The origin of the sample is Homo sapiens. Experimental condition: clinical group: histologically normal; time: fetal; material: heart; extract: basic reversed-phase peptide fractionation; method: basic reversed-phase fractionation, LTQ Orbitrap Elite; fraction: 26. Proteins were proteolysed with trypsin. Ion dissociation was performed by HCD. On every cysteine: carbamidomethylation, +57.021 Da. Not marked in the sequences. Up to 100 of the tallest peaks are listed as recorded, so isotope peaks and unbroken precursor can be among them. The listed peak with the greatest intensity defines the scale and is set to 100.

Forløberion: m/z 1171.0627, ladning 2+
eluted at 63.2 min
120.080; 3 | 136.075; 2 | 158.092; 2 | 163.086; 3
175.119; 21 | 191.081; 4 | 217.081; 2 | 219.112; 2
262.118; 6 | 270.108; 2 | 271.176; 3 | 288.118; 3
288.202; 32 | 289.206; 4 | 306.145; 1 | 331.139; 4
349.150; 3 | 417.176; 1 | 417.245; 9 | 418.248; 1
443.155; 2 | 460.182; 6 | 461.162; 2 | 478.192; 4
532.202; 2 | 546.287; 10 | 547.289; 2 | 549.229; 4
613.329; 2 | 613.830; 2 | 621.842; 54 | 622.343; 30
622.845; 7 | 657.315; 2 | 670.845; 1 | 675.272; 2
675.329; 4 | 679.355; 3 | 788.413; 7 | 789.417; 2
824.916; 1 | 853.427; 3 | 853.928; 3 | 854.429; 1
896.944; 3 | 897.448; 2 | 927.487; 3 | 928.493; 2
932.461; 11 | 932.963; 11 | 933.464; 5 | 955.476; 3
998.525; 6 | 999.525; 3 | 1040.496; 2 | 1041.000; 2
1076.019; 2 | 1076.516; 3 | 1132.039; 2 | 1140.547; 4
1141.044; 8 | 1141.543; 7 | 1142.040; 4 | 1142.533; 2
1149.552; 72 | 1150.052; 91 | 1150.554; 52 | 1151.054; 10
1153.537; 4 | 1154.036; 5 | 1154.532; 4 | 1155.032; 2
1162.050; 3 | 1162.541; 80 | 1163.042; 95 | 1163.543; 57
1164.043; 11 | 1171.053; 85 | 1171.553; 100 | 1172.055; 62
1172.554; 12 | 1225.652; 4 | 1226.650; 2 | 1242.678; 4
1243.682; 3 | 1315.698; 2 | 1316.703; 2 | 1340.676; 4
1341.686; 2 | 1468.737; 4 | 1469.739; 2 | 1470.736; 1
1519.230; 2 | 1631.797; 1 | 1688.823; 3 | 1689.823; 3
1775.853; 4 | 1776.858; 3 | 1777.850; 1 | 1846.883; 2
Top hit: (carb)-FASEASGYQDNIARLEEEIR
How sure: confident, 99%
Modifications: carbamylation on the N-terminus; Elemental formula: C99H153N29O37; Monoisotopic mass: 2340.0982 Da; Precursor mass error: +5.4 ppm; Observed mass: 2340.111 Da
Fragment matches: p^2 iso1 (1171.553); p-17^2 iso1 (1163.042); p^2 (1171.053); p-17^2 (1162.541); p^2 iso2 (1172.055); p-17^2 iso2 (1163.543); y10^2 (621.842); y2 (288.202); y10^2 iso1 (622.343); y1 (175.119); p^2 iso3 (1172.554); p-17^2 iso3 (1164.043); y16^2 iso1 (932.963); y16^2 (932.461); y4 (546.287); y3 (417.245); y10^2 iso2 (622.845); y6 (788.413); b4-18 (460.182); b2 (262.118); y8-17 (998.525); y16^2 iso2 (933.464); b3-18 (331.139); y10 (1242.678); y11-17 (1340.676); y15-17 (1775.853); b4 (478.192); b5 (549.229); b1 (191.081); y10-17 (1225.652); y12-17 (1468.737); y2 iso1 (289.206); y5 (675.329); y14^2 (853.427); p-18^2 (1162.050); y14-17 (1688.823); y7-17 (927.487); a1 (163.086); b3 (349.150); internal-ASE (288.118); immonium F (120.080); y11^2 (679.355); y15-17 iso1 (1776.858); y2-17 (271.176); y8-17 iso1 (999.525); y14^2 iso1 (853.928); y15^2 (896.944); y19^2 iso1 (1076.516); y10 iso1 (1243.682); y14-17 iso1 (1689.823); y15^2 iso1 (897.448); y4 iso1 (547.289); y12-17 iso1 (1469.739); y10-17^2 (613.329); y11-17 iso1 (1341.686); y18^2 (1040.496); internal-SE (217.081); y10-17 iso1 (1226.650); immonium Y (136.075); y18^2 iso1 (1041.000); y16-17 (1846.883); y6 iso1 (789.417); y10-17^2 iso1 (613.830); internal-ASE-18 (270.108); y7-17 iso1 (928.493); b7-18 (675.272); y1-17 (158.092); y19^2 (1076.019); y5-18 (657.315); y13-17 (1631.797); y11-17^2 (670.845); y3 iso1 (418.248); y14^2 iso2 (854.429); y15-17 iso2 (1777.850); y13^2 (824.916); y12-17 iso2 (1470.736)